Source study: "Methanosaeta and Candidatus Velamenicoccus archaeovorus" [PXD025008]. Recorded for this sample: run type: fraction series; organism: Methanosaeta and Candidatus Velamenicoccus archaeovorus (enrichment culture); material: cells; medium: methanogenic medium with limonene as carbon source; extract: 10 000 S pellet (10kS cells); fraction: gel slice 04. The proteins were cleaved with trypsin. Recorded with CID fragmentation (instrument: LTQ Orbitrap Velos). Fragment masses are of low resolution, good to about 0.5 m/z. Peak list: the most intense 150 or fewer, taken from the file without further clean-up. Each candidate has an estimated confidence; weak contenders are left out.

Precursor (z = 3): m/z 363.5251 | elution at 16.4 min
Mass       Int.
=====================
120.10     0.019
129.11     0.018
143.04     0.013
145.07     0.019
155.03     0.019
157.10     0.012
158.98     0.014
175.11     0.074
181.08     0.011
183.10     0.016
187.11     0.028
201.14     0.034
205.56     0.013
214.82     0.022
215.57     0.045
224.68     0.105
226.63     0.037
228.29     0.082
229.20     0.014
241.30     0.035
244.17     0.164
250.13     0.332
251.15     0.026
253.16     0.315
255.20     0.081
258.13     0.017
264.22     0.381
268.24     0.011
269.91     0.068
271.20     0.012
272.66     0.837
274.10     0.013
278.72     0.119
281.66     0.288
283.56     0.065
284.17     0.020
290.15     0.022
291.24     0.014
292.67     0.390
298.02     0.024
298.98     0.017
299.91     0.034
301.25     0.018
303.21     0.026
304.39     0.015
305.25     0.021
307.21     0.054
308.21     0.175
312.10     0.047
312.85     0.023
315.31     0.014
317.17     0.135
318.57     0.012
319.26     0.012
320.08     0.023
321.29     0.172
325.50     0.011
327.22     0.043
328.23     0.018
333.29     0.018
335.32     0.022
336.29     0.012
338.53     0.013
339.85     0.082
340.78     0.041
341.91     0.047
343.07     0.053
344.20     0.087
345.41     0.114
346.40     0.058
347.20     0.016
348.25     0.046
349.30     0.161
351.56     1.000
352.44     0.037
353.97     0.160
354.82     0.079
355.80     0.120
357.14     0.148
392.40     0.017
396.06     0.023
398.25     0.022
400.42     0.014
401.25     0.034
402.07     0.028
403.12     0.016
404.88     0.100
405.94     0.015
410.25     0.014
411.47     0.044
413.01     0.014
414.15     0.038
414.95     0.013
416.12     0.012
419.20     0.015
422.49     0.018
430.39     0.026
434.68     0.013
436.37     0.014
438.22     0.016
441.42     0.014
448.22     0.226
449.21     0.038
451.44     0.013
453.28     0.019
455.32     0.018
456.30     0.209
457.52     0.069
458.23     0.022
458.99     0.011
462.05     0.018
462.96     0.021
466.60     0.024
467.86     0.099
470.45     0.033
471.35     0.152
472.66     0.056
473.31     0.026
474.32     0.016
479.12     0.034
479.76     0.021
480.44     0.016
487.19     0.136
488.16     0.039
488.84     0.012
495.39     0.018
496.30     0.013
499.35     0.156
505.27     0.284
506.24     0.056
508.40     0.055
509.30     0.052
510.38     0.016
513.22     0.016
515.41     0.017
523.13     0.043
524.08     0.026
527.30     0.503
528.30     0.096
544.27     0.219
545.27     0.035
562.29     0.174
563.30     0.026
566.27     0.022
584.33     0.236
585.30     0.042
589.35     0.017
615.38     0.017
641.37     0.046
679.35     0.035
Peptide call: LRGEAGGSWR
Probability correct: 0.99
Theoretical neutral mass: 1087.5523 Da; Precursor mass error: +1.1 ppm; Intensity explained: 48%; Bond coverage: 6 of 9
Annotation:
272.66 → y5-H2O++
527.30 → b5
292.67 → b6++
264.22 → b5++
253.16 → y4++ or b2-NH3
281.66 → y5++
505.27 → y4
584.33 → b6
448.22 → y3
544.27 → y5-H2O
456.30 → b4
308.21 → y6-H2O++
562.29 → y5
321.29 → b7++
317.17 → y6++
355.80 → b8-H2O++
224.68 → y3++
528.30 → b5 13C
344.20 → y2-NH3
255.20 → b5-H2O++
175.11 → y1
506.24 → y4 13C
641.37 → b7
327.22 → b3
585.30 → b6 13C
449.21 → y3 13C
563.30 → y5 13C